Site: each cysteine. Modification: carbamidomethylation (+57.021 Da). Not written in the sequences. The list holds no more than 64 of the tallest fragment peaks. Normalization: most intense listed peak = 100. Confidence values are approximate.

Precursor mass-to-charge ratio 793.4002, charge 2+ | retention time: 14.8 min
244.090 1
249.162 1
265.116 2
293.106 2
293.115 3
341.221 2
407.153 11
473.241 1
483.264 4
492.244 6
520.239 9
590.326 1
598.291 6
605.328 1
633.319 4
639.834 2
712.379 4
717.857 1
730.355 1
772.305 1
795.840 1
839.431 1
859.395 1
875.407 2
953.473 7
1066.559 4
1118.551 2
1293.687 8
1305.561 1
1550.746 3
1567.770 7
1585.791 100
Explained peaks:
mz,ion
265.116,a2
293.115,b2
407.153,b3
483.264,y4
492.244,a4
520.239,b4
590.326,y10^2
598.291,y5
605.328,a5
633.319,b5
839.431,y7
953.473,y8
1066.559,y9
1293.687,y11
1585.791,precursor
Best match: YENIINQIDAQHK
Confidence: very strong, 99%
Error: -2.4 ppm; Matched intensity: 83%; Backbone bonds with an ion: 7 of 12; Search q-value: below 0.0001; Protein match: Protein SSO2 (SSO2, P39926); Species: Saccharomyces cerevisiae; Observed mass: 1584.786 Da; Stretches of unproven order: Y1-E2, Q7-I8, A10-K13

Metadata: Derived from Saccharomyces cerevisiae. Digestion protease: trypsin. MS used: timsTOF Pro.